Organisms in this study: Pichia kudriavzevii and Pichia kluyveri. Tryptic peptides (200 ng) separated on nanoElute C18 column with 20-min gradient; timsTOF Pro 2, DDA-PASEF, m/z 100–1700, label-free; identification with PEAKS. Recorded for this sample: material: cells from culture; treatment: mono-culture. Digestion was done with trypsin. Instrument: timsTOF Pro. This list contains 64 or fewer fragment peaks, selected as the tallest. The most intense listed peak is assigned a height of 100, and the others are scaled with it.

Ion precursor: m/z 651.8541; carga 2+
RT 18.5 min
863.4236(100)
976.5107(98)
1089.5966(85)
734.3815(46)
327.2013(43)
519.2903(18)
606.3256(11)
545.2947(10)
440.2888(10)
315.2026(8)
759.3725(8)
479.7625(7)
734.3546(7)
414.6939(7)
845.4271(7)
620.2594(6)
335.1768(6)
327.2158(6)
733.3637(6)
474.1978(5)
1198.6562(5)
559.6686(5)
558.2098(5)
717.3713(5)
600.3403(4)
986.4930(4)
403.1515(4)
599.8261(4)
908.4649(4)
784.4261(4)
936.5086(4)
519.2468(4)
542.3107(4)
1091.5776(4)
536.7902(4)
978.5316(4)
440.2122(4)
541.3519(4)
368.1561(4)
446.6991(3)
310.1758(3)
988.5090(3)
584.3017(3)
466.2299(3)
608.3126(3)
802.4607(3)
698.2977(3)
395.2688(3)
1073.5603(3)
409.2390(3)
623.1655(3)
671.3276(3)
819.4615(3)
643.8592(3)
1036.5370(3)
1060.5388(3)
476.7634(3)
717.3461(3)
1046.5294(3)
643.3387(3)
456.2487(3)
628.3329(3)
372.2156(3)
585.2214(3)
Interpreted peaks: 315.2026 = y(3)+ +APK, 519.2903 = y(5)+ +FG, 606.3256 = y(6)+ +S, 734.3815 = y(7)+ +Q, 863.4236 = y(8)+ +E, 976.5107 = y(9)+ +I, 1089.5966 = y(10)+ +I, 545.2947 = y(10)++, 327.2013 = b(3)+ +NVI, 440.2888 = b(4)+ +I, 784.4261 = b(7)+ +EQS, 988.5090 = b(9)+ +FG, 717.3461 = y(7)-NH3+, 845.4271 = y(8)-H2O+, 536.7902 = y(10)-NH3++, 310.1758 = b(3)-NH3+, 643.3387 = precursor-NH3++
Putative peptide: NVIIEQSFGAPK, near certain
Modified residues: none
Molecular formula: C59H95N15O18
Calculated monoisotopic mass: 1301.6980 Da
Intensity explained: 71%
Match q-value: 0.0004
Protein match: Chaperone ATPase (DAPK24_022280, A0AAV5R389)
Protein positions: 58-69
Neutral mass: 1301.694 Da